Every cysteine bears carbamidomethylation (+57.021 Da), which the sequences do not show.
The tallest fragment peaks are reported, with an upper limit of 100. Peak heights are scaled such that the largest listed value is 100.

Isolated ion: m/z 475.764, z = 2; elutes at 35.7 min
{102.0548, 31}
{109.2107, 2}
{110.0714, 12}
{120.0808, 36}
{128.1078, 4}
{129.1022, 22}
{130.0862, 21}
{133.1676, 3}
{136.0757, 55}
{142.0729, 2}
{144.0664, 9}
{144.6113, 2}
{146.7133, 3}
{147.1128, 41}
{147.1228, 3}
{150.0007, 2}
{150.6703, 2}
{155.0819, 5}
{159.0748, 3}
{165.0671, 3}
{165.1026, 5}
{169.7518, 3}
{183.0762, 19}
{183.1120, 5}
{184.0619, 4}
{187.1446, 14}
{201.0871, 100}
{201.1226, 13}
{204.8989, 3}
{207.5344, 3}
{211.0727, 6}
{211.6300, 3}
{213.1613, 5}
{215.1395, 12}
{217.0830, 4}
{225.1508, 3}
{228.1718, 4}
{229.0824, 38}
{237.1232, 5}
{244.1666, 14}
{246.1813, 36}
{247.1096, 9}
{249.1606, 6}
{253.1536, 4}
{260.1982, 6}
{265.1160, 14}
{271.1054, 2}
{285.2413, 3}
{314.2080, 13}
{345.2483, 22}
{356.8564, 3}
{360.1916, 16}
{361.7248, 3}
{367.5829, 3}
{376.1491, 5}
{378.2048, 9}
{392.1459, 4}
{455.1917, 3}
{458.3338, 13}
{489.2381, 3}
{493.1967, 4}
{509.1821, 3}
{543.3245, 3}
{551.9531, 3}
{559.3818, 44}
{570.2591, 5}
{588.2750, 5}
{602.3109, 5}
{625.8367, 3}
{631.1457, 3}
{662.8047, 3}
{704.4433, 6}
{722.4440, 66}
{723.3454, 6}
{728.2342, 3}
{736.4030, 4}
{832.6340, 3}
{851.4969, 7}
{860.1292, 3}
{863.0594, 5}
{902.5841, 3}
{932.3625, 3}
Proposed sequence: (+42.01)-GEYTLVVK (prob. 0.99)
Mods: acetylation on the N-terminus
Matched intensity: 68%
Cleavages seen: 6 of 7
Source protein: Filamin-A (FLNA, P21333)
Position in protein: 2624-2631
Organism: Homo sapiens
Observed mass: 949.513 Da
Order not shown by the fragments: G1-E2
Ion assignments: 147.1128 -> y1 | 246.1813 -> y2 | 345.2483 -> y3 | 458.3338 -> y4 | 559.3818 -> y5 | 722.4440 -> y6 | 361.7248 -> y6^2 | 229.0824 -> b2 | 392.1459 -> b3 | 493.1967 -> b4 | 129.1022 -> y1-18 | 130.0862 -> y1-17 | 228.1718 -> y2-18 | 211.0727 -> b2-18 | 201.0871 -> a2 | 187.1446 -> int TL-28 | 213.1613 -> int LV | 215.1395 -> int TL | 237.1232 -> int YT-28 | 247.1096 -> int YT-18 | 265.1160 -> int YT | 314.2080 -> int TLV | 360.1916 -> int YTL-18 | 378.2048 -> int YTL | 102.0548 -> immonium E | 136.0757 -> immonium Y

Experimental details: The sample under study is from Homo sapiens. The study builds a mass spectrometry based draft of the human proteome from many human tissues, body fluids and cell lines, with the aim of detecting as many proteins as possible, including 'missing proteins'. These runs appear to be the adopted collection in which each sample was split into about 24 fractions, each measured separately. Proteolysis was carried out with trypsin. Precursor fragmentation: HCD.